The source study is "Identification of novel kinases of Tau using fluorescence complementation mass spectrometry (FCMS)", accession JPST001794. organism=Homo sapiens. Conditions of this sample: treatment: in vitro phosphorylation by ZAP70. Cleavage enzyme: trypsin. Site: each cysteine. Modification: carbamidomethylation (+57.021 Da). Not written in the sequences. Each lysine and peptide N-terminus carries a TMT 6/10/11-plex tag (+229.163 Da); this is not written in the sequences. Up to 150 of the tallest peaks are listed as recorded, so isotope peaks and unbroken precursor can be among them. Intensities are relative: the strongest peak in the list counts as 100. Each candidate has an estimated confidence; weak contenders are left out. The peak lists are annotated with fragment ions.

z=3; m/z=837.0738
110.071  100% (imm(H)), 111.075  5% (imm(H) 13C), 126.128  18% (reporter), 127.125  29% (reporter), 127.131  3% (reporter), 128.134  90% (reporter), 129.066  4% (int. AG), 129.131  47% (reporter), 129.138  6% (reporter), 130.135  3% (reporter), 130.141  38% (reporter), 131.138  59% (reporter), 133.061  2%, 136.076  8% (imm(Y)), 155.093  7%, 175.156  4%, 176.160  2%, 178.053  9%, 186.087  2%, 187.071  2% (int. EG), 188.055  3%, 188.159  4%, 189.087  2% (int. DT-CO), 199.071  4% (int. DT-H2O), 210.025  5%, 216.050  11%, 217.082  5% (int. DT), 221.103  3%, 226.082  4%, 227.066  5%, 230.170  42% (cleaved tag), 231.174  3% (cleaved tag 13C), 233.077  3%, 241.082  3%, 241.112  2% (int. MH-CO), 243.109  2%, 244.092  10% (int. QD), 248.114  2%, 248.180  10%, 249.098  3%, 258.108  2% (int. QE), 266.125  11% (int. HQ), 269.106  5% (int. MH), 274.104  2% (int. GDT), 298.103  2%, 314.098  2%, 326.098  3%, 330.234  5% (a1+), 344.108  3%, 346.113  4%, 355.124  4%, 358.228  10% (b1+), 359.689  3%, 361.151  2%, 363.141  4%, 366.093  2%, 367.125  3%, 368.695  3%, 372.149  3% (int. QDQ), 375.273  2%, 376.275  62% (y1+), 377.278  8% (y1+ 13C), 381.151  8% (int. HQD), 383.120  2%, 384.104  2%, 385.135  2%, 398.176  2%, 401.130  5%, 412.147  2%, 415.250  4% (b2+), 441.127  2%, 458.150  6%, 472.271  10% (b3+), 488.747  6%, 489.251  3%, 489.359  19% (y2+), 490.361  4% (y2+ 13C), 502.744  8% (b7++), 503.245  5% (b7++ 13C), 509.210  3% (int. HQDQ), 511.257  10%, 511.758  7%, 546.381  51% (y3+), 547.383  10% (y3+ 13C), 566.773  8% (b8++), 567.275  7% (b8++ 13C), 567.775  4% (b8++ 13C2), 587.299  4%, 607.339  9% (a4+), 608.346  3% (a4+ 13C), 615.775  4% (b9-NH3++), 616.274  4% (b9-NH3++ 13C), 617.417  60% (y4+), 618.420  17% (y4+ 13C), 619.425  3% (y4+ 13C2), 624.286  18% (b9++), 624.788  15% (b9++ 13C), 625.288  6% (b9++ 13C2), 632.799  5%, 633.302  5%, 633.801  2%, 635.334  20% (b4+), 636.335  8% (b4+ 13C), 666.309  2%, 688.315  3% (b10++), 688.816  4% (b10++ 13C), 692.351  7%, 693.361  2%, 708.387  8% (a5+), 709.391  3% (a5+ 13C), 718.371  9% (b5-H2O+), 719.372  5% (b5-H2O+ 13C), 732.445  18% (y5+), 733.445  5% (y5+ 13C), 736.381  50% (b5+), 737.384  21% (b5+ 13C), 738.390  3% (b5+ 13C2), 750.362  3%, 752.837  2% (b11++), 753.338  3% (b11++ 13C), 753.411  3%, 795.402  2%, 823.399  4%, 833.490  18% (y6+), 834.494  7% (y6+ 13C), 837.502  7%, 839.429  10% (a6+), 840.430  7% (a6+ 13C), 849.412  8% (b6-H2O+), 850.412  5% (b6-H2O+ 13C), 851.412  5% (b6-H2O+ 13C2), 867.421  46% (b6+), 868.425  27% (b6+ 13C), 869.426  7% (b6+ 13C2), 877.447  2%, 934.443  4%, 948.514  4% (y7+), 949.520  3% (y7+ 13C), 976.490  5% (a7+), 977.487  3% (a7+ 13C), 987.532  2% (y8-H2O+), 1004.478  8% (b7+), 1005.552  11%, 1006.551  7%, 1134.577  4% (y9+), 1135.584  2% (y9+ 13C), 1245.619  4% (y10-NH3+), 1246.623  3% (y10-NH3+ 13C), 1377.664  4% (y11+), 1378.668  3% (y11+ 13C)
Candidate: QGGYTMHQDQEGDTDAGLK (prob. 99%)
Mods: only the fixed ones
Formula: C99[13C]8H167N27[15N]2O38S
Calculated mass: 2508.1957 Da
Mass error: +1.6 ppm
Matched intensity: 83%
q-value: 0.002
Organism: Homo sapiens
Observed mass: 2508.200 Da
Cleavage: one end was not made by the enzyme
Order taken from the database: none